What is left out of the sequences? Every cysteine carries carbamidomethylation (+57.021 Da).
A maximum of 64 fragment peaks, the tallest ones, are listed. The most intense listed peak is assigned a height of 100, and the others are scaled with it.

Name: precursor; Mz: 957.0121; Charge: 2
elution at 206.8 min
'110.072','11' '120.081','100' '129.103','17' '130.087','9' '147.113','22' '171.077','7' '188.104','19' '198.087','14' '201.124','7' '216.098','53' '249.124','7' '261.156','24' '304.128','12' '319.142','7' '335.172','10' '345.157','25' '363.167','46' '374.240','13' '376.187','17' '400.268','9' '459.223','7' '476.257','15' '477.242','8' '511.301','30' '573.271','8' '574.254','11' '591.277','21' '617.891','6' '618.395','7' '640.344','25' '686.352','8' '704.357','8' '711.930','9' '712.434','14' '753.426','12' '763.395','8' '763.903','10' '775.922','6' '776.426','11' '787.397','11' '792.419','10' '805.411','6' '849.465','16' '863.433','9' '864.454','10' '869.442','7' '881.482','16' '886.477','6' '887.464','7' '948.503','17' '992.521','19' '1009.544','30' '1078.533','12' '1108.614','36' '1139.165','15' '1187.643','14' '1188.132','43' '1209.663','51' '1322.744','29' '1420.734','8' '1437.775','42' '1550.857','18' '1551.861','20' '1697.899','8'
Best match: NTFLDLTVQQIEHLNK
Assignment confidence: 99%
Other candidates: none
Mods: none | Molecular formula: C85H137N23O27 | Calculated monoisotopic mass: 1912.0054 Da | Species: Homo sapiens | Neutral mass: 1912.010 Da
Assignments: 110.072 [immonium H], 120.081 [immonium F], 129.103 [y(1)-H2O], 130.087 [y(1)-NH3], 147.113 [y(1)], 188.104 [a(2)], 198.087 [b(2)-H2O], 201.124 [TV internal], 216.098 [b(2)], 249.124 [TF internal], 261.156 [y(2)], 335.172 [a(3)], 345.157 [b(3)-H2O], 363.167 [b(3)], 374.240 [y(3)], 376.187 [FLD internal], 459.223 [b(4)-NH3], 476.257 [b(4)], 511.301 [y(4)], 573.271 [b(5)-H2O], 574.254 [b(5)-NH3], 591.277 [b(5)], 640.344 [y(5)], 686.352 [b(6)-H2O], 704.357 [b(6)], 753.426 [y(6)], 787.397 [b(7)-H2O], 805.411 [b(7)], 849.465 [y(14)²⁺], 864.454 [y(7)-NH3], 881.482 [y(7)], 886.477 [b(8)-H2O], 948.503 [prec-NH3²⁺], 992.521 [y(8)-NH3], 1009.544 [y(8)], 1108.614 [y(9)], 1209.663 [y(10)], 1322.744 [y(11)], 1420.734 [y(12)-NH3], 1437.775 [y(12)], 1550.857 [y(13)], 1551.861 [y(13) 13C]

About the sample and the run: The sample comes from Homo sapiens. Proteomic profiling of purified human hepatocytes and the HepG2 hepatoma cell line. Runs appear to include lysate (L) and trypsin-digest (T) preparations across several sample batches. Sample conditions: method: Q Exactive, LC-MS/MS. Spectra were acquired by HCD fragmentation.